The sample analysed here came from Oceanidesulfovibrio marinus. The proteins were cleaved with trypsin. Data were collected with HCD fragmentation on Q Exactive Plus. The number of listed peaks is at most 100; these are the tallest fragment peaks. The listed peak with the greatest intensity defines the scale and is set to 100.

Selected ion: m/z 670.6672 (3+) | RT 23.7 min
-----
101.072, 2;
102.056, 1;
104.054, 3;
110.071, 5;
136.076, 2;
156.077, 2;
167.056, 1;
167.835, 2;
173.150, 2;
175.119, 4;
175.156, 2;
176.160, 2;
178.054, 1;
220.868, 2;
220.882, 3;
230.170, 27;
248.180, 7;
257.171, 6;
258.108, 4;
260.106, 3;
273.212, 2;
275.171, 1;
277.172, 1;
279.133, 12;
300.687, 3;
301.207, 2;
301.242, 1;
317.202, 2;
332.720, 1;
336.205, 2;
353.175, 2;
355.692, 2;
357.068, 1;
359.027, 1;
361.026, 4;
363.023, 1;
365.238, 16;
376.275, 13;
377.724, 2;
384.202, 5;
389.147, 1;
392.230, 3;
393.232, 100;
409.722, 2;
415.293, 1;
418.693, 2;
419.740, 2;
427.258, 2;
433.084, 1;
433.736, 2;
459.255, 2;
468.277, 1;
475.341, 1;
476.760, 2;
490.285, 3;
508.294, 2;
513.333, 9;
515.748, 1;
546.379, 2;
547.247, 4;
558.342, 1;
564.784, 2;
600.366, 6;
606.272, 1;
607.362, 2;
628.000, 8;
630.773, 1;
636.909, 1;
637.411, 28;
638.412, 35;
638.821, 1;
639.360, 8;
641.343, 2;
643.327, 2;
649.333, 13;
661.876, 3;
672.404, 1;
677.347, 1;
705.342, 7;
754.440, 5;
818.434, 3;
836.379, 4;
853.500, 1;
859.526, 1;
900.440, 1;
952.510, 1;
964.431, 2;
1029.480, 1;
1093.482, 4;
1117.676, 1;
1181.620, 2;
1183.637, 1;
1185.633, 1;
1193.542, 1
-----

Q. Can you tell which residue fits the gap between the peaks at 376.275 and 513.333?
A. They sit 137.058 apart, and that matches histidine (H) (residue mass 137.059).

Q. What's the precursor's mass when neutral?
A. The expression (m/z − 1.00728) × 3 evaluates to 2008.980 Da.

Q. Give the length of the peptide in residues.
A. Its length is 14 residues.

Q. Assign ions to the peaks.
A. 376.28 y1; 513.33 y2; 257.17 y2^2+; 600.37 y3; 300.69 y3^2+; 336.21 y4^2+; 818.43 y5; 409.72 y5^2+; 459.26 y6^2+; 606.27 b4; 705.34 b5; 836.38 b6; 964.43 b7; 1093.48 b8; 754.44 y5-CH4SO; 377.72 y5-CH4SO^2+; 427.26 y6-CH4SO^2+; 641.34 b5-CH4SO; 900.44 b7-CH4SO; 1029.48 b8-CH4SO; 317.20 a1; 677.35 a5; 649.33 precursor-CH4SO^3+; 101.07 imm(Q); 102.06 imm(E); 104.05 imm(M); 110.07 imm(H); 230.17 intact tag

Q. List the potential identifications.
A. [TMT6plex]-DM[Oxidation]GGVMQEVM[Oxidation]ASHK[TMT6plex]
Estimated confidence: near certain, 99%